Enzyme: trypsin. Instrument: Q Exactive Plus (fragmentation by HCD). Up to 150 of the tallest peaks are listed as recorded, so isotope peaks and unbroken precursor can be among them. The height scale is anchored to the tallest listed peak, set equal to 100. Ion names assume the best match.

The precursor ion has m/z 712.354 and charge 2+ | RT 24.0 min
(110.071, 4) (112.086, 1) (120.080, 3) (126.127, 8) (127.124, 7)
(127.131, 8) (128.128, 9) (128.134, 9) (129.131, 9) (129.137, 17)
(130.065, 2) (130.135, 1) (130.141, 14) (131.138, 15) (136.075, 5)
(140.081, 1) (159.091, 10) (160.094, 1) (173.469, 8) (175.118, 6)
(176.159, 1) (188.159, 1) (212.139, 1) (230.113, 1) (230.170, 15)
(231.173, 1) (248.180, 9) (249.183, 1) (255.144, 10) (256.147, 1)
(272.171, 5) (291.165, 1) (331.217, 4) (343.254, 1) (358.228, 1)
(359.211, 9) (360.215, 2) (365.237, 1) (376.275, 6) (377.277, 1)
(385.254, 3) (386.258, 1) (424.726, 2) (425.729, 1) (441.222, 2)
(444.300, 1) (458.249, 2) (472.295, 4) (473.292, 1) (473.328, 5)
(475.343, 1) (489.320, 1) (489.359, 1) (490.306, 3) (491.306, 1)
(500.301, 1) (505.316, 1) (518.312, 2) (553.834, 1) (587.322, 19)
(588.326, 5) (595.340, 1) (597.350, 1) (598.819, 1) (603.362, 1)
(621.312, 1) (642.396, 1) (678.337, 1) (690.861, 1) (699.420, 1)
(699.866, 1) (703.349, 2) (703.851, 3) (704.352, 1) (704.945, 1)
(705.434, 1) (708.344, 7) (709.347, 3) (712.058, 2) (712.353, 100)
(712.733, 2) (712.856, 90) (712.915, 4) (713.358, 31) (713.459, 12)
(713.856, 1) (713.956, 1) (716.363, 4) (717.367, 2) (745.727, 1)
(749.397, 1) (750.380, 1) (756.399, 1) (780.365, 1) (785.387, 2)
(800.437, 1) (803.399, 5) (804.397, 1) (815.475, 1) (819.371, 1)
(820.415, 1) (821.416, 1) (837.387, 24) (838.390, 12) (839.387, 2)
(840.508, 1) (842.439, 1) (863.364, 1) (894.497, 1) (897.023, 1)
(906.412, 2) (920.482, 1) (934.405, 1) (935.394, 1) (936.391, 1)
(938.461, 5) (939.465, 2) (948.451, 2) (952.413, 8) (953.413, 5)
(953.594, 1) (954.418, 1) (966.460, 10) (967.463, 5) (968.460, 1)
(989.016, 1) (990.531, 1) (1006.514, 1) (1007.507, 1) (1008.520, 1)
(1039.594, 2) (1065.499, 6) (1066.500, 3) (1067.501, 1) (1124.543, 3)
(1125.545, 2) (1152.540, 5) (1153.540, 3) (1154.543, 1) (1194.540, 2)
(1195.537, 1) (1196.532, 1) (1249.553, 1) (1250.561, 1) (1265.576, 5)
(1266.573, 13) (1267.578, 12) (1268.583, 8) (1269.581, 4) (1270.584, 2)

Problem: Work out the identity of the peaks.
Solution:
  175.118 y(1)
  272.171 y(2)
  458.249 y(3)
  621.312 y(4)
  708.344 y(5)
  837.387 y(6)
  952.413 y(7)
  1065.499 y(8)
  359.211 b(1)
  472.295 b(2)
  587.322 b(3)
  716.363 b(4)
  803.399 b(5)
  966.460 b(6)
  1152.540 b(7)
  255.144 y(2)-NH3
  441.222 y(3)-NH3
  819.371 y(6)-H2O
  934.405 y(7)-H2O
  935.394 y(7)-NH3
  785.387 b(5)-H2O
  948.451 b(6)-H2O
  331.217 a(1)
  444.300 a(2)
  938.461 a(6)
  1124.543 a(7)
  703.349 parent-H2O^2+
  712.353 parent^2+
  112.086 immonium R-NH3
  136.075 immonium Y
  159.091 immonium W
  230.170 whole tag
  126.127 reporter ion
  127.124 reporter ion
  127.131 reporter ion
  128.128 reporter ion
  128.134 reporter ion
  129.131 reporter ion
  129.137 reporter ion
  130.135 reporter ion
  130.141 reporter ion
  131.138 reporter ion
  160.094 immonium W iso1
  231.173 whole tag iso1
  256.147 y(2)-NH3 iso1
  360.215 b(1) iso1
  588.326 b(3) iso1
  703.851 parent-H2O^2+ iso1
  704.352 parent-H2O^2+ iso2
  709.347 y(5) iso1
  712.856 parent^2+ iso1
  713.358 parent^2+ iso2
  713.856 parent^2+ iso3
  717.367 b(4) iso1
  804.397 b(5) iso1
  838.390 y(6) iso1
  839.387 y(6) iso2
  936.391 y(7)-NH3 iso1
  939.465 a(6) iso1
  953.413 y(7) iso1
  954.418 y(7) iso2
  967.463 b(6) iso1
  968.460 b(6) iso2
  1066.500 y(8) iso1
  1067.501 y(8) iso2
  1125.545 a(7) iso1
  1153.540 b(7) iso1
  1154.543 b(7) iso2

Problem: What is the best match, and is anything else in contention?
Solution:
1) (tmt)-ELN(deam)ESYWPR | 99%

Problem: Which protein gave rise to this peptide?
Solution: Putative Co-chaperone protein (CTHT_0005590, G0RY65, Chaetomium thermophilum), residues 94 to 102.

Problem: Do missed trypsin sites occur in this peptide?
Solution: None.

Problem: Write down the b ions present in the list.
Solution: b1, b2, b3, b4, b5, b6 and b7.

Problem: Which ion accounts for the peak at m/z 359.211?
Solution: Identity of m/z 359.211: b(1) - the first residue (E), charge 1+.